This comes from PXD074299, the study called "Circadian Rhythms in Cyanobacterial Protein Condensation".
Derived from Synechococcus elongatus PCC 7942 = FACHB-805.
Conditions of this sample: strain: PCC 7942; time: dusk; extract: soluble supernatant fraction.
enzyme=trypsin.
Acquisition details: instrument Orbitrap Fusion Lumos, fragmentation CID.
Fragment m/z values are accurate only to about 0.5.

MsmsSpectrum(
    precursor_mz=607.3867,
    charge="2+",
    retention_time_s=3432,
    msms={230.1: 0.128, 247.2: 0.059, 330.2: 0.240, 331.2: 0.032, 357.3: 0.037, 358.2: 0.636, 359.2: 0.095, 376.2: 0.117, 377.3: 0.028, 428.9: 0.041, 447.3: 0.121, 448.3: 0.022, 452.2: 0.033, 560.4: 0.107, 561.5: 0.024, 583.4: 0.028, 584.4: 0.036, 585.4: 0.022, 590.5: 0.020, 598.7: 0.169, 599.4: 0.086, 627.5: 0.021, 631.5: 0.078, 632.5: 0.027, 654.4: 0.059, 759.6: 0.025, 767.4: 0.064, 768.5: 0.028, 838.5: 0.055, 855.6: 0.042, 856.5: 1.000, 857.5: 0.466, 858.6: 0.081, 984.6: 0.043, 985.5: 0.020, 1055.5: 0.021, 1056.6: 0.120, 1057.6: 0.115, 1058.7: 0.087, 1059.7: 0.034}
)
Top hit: [TMT6plex]-QPQALAK[TMT6plex]
How sure: 0.99
Runners-up: n/a
PTMs: a TMT 6/10/11-plex tag on the N-terminus and a TMT 6/10/11-plex tag on K7; Chemical formula: C49[13C]8H98N12[15N]2O14; Precursor mass error: -0.6 ppm; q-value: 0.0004; Neutral mass: 1212.759 Da
Fragment ions:
330.2: a1
358.2: b1
359.2: b1 13C
376.2: y1
377.3: y1 13C
428.9: y6 2+
447.3: y2
448.3: y2 13C
560.4: y3
561.5: y3 13C
583.4: b3
599.4: prec-NH3 2+
631.5: y4
632.5: y4 13C
654.4: b4
759.6: y5
767.4: b5
768.5: b5 13C
838.5: b6
856.5: y6
857.5: y6 13C